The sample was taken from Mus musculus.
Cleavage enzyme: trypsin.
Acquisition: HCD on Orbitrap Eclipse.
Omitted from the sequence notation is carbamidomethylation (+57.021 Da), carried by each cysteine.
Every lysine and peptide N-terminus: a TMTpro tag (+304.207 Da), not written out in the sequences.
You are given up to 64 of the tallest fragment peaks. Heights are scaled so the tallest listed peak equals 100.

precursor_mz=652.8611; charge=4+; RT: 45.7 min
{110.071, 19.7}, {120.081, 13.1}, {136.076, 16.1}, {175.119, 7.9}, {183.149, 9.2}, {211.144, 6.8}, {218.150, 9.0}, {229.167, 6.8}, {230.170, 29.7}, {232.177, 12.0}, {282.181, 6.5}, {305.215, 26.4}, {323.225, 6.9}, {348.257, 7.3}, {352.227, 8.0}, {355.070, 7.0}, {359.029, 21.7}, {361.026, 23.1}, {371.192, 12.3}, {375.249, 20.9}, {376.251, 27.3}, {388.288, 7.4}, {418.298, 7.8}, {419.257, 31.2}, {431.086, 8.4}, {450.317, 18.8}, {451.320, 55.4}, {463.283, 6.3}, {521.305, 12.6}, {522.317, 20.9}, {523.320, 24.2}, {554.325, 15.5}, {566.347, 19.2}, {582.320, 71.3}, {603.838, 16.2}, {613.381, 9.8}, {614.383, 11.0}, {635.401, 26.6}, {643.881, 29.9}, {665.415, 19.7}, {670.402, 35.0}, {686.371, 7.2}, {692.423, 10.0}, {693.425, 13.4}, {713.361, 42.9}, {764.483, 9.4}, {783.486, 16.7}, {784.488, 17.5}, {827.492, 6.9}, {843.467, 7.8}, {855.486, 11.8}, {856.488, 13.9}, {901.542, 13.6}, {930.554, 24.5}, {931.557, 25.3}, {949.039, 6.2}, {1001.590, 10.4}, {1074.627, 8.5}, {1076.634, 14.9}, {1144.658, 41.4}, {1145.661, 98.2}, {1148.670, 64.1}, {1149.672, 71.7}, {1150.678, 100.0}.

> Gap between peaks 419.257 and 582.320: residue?
A difference of 163.063 is observed; it matches tyrosine (Y), residue mass 163.063.

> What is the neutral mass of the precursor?
First m/z − 1.00728, then × 4: 2607.415 Da.

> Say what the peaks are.
y1 at 451.320 | y2 at 566.347 | y3 at 665.415 | y4 at 764.483 | y5 at 901.542 | y12^2 at 843.467 | b1 at 419.257 | b2 at 582.320 | b3 at 713.361 | a2 at 554.325 | int(PLA) at 282.181 | imm H at 110.071 | imm F at 120.081 | imm Y at 136.076 | whole tag at 305.215

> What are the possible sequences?
NYMPLAFSQHTIHVVDK (prob. 0.99)

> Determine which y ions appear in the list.
y1, y2, y3, y4, y5 and y12.

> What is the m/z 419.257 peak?
mz=419.257; ion=b1; description=the first residue (N), charge 1+

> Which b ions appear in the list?
b1, b2 and b3.